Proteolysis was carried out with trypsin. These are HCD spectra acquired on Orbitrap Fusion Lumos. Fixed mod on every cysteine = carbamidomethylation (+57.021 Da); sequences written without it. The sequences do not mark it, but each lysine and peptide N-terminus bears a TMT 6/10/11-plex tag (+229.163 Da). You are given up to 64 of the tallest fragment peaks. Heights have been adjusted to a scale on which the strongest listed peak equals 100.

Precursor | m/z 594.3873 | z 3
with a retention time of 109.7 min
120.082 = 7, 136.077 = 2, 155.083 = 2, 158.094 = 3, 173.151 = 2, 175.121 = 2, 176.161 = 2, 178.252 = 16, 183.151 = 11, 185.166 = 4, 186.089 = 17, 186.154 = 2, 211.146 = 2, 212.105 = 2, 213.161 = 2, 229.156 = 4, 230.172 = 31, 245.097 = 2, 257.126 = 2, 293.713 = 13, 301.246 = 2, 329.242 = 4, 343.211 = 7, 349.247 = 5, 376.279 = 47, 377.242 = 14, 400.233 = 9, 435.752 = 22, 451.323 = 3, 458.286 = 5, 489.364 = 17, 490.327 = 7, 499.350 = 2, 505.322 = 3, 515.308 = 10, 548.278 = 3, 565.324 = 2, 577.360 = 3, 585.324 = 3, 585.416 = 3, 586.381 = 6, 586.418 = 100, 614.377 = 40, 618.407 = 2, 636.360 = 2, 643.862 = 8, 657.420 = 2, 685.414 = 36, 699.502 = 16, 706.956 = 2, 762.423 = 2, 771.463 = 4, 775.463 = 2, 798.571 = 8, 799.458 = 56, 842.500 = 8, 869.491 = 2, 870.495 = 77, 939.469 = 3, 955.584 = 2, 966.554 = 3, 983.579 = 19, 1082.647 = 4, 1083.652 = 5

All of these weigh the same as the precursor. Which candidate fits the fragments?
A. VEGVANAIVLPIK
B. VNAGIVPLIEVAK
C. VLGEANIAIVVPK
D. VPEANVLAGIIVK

A, sequence VEGVANAIVLPIK.

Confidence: confident
Annotation:
AN-CO internal: 158.09
LP-CO internal: 183.15
IV-CO internal: 185.17
AN internal: 186.09
LP internal: 211.15
IV internal: 213.16
tag ion: 230.17
ANA internal: 257.13
y3++: 293.71
a1: 301.25
b1: 329.24
y1: 376.28
b2: 458.29
y2: 489.36
b3: 515.31
a4: 586.38
y3: 586.42
b4: 614.38
a5: 657.42
b5: 685.41
y4: 699.50
a6: 771.46
y5: 798.57
b6: 799.46
a7: 842.50
b7: 870.50
a8: 955.58
b8-NH3: 966.55
b8: 983.58
b9: 1082.65
b9 13C: 1083.65